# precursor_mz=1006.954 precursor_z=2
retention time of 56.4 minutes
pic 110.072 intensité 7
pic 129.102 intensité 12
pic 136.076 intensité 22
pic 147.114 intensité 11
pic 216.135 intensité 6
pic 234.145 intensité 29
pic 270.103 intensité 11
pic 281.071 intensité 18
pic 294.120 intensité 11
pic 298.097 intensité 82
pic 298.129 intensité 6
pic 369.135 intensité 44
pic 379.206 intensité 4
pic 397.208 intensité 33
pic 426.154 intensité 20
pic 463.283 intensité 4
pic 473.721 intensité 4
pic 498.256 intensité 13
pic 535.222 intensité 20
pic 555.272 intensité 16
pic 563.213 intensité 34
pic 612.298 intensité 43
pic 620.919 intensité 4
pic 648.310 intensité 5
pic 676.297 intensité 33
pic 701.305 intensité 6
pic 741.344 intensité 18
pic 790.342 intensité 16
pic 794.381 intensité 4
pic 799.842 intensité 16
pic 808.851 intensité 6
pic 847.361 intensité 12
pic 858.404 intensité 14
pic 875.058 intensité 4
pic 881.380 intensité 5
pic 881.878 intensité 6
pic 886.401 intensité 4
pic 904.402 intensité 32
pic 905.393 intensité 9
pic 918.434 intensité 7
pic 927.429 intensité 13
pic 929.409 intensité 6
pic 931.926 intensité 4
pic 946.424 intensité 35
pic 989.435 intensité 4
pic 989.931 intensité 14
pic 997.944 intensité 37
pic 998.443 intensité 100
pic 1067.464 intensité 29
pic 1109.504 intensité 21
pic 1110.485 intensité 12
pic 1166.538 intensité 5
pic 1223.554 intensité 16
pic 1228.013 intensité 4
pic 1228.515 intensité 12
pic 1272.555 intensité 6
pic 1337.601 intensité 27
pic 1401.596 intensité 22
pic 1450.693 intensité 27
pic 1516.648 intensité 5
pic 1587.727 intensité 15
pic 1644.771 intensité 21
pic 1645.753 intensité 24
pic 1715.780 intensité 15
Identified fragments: imm H 110.072, y1-18 129.102, imm Y 136.076, y1 147.114, y2-18 216.135, y2 234.145, a2 270.103, b2 298.097, b3 369.135, internal AGHL 379.206, y3 397.208, b4 426.154, b9^2+ 473.721, y4 498.256, a5 535.222, y5 555.272, b5 563.213, y6 612.298, b6 676.297, b12^2+ 701.305, y7 741.344, b7 790.342, y14^2+ 794.381, b15-18^2+ 799.842, b15^2+ 808.851, b8 847.361, y16^2+ 858.404, b16-18^2+ 881.380, b16-17^2+ 881.878, y8-18 886.401, y8 904.402, y17-17^2+ 918.434, b9-17 929.409, b9 946.424, prec-18^2+ 997.944, prec-17^2+ 998.443, y9 1067.464, b10 1109.504, y10 1166.538, y11 1223.554, b11 1272.555, y12 1337.601, b12 1401.596, y13 1450.693, y14 1587.727, y15 1644.771, y16 1715.780
Shortlist:
1. C(+57.02)HAGHLNGVYYQ(+0.98)GGTYSK (prob. 0.99)
Modifications: carbamidomethylation on C1 and deamidation on Q12
Calculated monoisotopic mass: 2011.8847 Da
Backbone bonds with an ion: 16 of 17
Protein match: Fibrinogen gamma chain (FGG, P02679)
Residues: 365-382
Organism: Homo sapiens
Precursor neutral mass: 2011.893 Da
Residues the ladder does not order: C1-H2

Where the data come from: The sample analysed here came from Homo sapiens. Experimental condition: material: formalin-fixed paraffin-embedded tumor tissue; clinical group: diffuse large B-cell lymphoma; mixed: patient tumor and super-SILAC cell line standard; extract: tryptic peptides, strong anion exchange fractionation. The peptides result from digestion with trypsin. MS/MS fragmentation: HCD.